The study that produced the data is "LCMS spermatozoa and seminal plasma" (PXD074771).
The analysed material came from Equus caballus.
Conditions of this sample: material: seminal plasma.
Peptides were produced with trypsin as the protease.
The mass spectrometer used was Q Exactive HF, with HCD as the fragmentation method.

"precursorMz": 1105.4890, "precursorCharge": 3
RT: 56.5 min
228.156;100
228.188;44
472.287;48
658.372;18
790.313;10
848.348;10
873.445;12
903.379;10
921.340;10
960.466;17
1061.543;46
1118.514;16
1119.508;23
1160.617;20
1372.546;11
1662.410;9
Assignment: WDMEDIMLM[Oxidation]GDFNAGC[Carbamidomethyl]SYVTSSQWPSIR with an M+2 precursor (confidence 0.60) or WDMEDIM[Oxidation]LMGDFNAGC[Carbamidomethyl]SYVTSSQWPSIR with an M+2 precursor (confidence 0.20) or WDMEDIMLM[Oxidation]GDFN[Deamidated]AGC[Carbamidomethyl]SYVTSSQWPSIR with an M+1 precursor (confidence 0.05) or something else (confidence 0.15)
Protein: Deoxyribonuclease-1 (DNASE1, Q4AEE3)
Assigned peaks for the leading candidate: y4+ (472.287); y5+ (658.372); b6+ (790.313); y7+ (873.445); b7+ (921.340); y9+ (1061.543); y10+ (1160.617)